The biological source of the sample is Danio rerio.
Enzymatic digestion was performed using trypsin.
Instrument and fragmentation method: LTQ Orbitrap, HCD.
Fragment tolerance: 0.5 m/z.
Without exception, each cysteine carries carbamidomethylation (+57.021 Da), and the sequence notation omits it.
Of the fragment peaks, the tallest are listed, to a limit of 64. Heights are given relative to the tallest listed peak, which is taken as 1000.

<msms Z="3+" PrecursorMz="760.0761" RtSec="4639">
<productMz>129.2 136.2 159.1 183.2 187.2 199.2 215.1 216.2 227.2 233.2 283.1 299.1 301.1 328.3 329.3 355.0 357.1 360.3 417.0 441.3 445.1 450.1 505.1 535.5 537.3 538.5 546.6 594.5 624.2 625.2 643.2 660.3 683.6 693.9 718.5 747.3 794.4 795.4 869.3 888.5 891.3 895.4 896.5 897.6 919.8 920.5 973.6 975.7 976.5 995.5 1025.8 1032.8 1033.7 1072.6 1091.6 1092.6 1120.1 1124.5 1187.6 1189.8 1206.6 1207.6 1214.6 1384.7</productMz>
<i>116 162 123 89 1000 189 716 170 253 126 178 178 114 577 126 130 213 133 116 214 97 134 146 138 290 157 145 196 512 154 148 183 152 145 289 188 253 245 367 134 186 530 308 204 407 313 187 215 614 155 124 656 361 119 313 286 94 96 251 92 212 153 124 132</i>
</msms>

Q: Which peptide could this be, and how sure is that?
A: TIIITSDVTKDPVTGLSSTSSR - 0.99

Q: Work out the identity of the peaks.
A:
- a2, 187.2
- b2, 215.1
- y20++, 1032.8
- b3, 328.3
- y9, 895.4
- y6, 624.2
- y18++, 919.8
- y17++, 869.3
- y11, 1091.6
- y9 M+1, 896.5
- y5, 537.3
- y14++, 718.5
- y8, 794.4
- b11, 1187.6
- b4, 441.3
- y12, 1206.6
- b11++, 594.5
- y6 M+1, 625.2
- y12 M+1, 1207.6
- b13-H2O++, 683.6
- b12++, 643.2
- y11++, 546.6
- y4, 450.1
- b10, 1072.6